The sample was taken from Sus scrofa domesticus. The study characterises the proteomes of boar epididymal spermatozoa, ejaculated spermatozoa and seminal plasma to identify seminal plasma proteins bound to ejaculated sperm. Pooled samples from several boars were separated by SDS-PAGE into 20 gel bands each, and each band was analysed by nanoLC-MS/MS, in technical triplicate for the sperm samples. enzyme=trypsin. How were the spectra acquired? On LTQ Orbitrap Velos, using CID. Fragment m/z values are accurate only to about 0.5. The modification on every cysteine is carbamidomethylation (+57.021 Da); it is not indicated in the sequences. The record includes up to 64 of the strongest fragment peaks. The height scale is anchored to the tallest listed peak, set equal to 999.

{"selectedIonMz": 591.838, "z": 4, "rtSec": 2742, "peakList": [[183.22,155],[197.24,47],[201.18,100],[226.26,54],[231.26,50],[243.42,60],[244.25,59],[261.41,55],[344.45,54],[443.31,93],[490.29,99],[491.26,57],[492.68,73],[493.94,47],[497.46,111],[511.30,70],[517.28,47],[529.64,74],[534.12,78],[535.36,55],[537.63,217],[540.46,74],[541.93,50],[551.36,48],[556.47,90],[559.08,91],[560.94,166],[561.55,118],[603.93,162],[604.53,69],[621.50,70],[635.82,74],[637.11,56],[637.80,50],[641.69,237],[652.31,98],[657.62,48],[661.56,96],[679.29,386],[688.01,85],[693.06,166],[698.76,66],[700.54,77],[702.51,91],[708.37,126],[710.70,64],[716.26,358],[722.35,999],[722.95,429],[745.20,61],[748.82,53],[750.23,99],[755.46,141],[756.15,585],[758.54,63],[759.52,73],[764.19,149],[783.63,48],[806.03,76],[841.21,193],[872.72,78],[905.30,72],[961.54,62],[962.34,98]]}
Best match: VTEILKAPQNVGKIDHLYTPK
Match confidence: 0.99
Also possible: none
Molecular formula: C108H178N28O31; Matched intensity: 55%; Backbone bonds with an ion: 10 of 20; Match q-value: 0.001; Order not fixed by the main ion series: P8-Q9, N10-D15, L17-K21
Peaks accounted for:
ion	m/z
y5	621.50
y6	758.54
y12²⁺	693.06
y14³⁺	537.63
y15²⁺	841.21
y16²⁺	905.30
y16³⁺	603.93
y17²⁺	961.54
y17³⁺	641.69
y18³⁺	679.29
y19³⁺	722.35
y20³⁺	756.15
b2	201.18
b4	443.31
b5	556.47
b7	755.46
b16²⁺	872.72
y2-H2O	226.26
y4-H2O	490.29
y19-H2O³⁺	716.26
b2-H2O	183.22